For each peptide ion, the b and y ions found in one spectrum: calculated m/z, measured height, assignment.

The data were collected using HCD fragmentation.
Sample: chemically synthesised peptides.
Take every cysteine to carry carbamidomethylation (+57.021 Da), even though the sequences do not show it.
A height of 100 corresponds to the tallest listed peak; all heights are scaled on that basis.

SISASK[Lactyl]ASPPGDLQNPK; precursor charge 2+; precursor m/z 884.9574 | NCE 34
965.505 <100> (y9),
1052.537 <51> (y10),
1123.574 <23> (y11),
359.193 <20> (b4),
201.123 <18> (b2),
868.452 <17> (y8),
244.166 <16> (y2),
599.351 <15> (y5),
288.155 <15> (b3),
358.208 <11> (y3),
483.256 <9> (y9(2+)),
147.113 <8> (y1),
446.225 <8> (b5)

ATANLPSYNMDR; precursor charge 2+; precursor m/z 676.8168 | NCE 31
882.377 <100> (y7),
358.172 <17> (b4),
175.119 <15> (y1),
173.092 <10> (b2),
471.256 <10> (b5),
785.325 <10> (y6),
441.692 <9> (y7(2+)),
1109.504 <8> (y9),
995.461 <7> (y8),
1180.542 <3> (y10),
698.293 <3> (y5),
535.229 <3> (y4),
641.298 <3> (y11(2+)),
421.186 <3> (y3),
244.129 <2> (b3),
498.234 <1> (y8(2+)),
290.146 <1> (y2),
590.774 <1> (y10(2+)),
568.309 <1> (b6),
818.404 <1> (b8)

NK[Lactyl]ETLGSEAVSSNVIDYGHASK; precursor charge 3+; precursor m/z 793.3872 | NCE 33
1277.612 <100> (y12),
315.166 <100> (b2),
890.437 <87> (y8),
662.326 <61> (y6),
499.262 <44> (y5),
444.209 <42> (b3),
1190.580 <40> (y11),
777.353 <38> (y7),
1002.474 <32> (b9),
1103.548 <30> (y10),
1376.680 <25> (y13),
989.505 <25> (y9),
501.741 <23> (b9(2+)),
545.257 <23> (b4),
442.241 <19> (y4),
931.437 <19> (b8),
305.182 <17> (y3),
147.113 <17> (y1),
1447.718 <14> (y14),
658.341 <12> (b5),
715.362 <10> (b6),
234.145 <10> (y2),
802.394 <9> (b7),
639.310 <8> (y12(2+)),
551.275 <8> (b10(2+)),
466.222 <7> (b8(2+)),
1576.760 <7> (y15),
389.180 <4> (y7(2+))